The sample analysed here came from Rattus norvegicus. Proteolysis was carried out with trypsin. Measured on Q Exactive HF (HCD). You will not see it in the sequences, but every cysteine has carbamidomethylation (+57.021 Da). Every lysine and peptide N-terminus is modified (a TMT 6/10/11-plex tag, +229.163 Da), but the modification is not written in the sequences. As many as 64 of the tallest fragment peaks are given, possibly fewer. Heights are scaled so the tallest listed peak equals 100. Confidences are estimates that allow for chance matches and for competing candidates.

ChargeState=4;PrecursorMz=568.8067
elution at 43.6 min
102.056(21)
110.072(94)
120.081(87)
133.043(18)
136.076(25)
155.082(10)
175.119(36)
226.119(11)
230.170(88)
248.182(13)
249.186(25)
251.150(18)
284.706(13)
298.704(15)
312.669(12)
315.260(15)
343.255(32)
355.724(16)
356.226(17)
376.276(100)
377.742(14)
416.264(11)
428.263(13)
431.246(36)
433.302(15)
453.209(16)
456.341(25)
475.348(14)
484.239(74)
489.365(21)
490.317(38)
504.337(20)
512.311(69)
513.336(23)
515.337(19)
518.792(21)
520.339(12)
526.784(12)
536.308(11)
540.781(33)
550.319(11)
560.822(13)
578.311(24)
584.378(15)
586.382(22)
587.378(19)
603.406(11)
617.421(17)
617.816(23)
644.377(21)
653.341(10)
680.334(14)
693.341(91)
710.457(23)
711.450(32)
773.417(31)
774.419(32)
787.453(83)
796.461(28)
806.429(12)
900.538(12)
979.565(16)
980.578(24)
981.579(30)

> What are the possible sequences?
- SNFDLNSDLHLPAENK (confidence 0.99)

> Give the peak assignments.
102.056 [imm E], 110.072 [imm H], 120.081 [imm F], 230.170 [cleaved tag], 376.276 [y1], 431.246 [b2], 453.209 [internal-SDLH], 490.317 [y2], 550.319 [a3], 578.311 [b3], 693.341 [b4], 787.453 [y5], 806.429 [b5], 900.538 [y6]

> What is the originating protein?
Nardilysin (Nrdc, P47245), residues 657 to 672.

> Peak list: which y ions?
y1, y2, y5 and y6.

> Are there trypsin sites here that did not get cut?
It has none.